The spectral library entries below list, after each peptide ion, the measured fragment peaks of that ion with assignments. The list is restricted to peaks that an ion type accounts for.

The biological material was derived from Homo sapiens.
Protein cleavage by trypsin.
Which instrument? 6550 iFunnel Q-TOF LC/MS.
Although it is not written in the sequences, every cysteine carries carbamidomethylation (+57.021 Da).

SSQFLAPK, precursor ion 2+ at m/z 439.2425
101.070 ... 582 = Imm-Q
120.079 ... 194 = Imm-F
147.075 ... 301 = a(2)
175.070 ... 683 = b(2)
244.164 ... 970 = y(2)
248.138 ... 191 = QF-CO internal
276.135 ... 196 = QF internal
285.119 ... 158 = b(3)-H2O
303.131 ... 177 = b(3)
315.201 ... 458 = y(3)
430.234 ... 814 = prec-H2O^2
432.189 ... 176 = b(4)-H2O
563.279 ... 506 = b(5)
575.355 ... 999 = y(5)
703.411 ... 996 = y(6)
Confidence in the match: fairly high